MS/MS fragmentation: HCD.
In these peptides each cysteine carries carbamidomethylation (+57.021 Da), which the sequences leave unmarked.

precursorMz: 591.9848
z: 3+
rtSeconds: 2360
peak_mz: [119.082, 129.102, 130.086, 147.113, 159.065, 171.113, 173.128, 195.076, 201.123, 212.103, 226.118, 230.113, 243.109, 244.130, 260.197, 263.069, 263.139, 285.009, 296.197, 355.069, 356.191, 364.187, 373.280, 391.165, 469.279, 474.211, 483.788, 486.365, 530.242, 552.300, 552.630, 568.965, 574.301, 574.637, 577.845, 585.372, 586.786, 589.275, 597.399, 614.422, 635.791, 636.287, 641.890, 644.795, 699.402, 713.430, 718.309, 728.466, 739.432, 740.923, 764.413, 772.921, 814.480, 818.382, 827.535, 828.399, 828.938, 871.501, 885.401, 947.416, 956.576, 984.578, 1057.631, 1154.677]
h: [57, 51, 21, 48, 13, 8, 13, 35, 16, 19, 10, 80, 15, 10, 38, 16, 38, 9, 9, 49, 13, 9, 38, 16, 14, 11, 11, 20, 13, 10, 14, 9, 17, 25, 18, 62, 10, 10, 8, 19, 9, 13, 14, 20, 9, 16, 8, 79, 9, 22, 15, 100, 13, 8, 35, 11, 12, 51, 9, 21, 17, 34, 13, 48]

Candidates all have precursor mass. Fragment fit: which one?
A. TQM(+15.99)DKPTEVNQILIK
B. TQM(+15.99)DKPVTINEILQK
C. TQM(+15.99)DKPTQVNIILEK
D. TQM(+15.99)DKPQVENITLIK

A; TQM(+15.99)DKPTEVNQILIK. How many b and y ions match? 18 for A, 8 for B, 10 for C and 10 for D.

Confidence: 99%
Peak assignments:
* 147.113 = y1
* 260.197 = y2
* 373.280 = y3
* 486.365 = y4
* 614.422 = y5
* 728.466 = y6
* 827.535 = y7
* 956.576 = y8
* 1057.631 = y9
* 1154.677 = y10
* 577.845 = y10^2+
* 641.890 = y11^2+
* 699.402 = y12^2+
* 772.921 = y13^2+
* 230.113 = b2
* 947.416 = b8
* 474.211 = b8^2+
* 644.795 = b11^2+
* 129.102 = y1-H2O
* 130.086 = y1-NH3
* 597.399 = y5-NH3
* 740.923 = y13-CH4SO^2+
* 764.413 = y13-NH3^2+
* 212.103 = b2-H2O
* 635.791 = b11-H2O^2+
* 636.287 = b11-NH3^2+
* 243.109 = int(NQ)
* 244.130 = int(DK)
* 263.069 = int(M(+15.99)D)
* 356.191 = int(NQI)
* 391.165 = int(M(+15.99)DK)
* 469.279 = int(NQIL)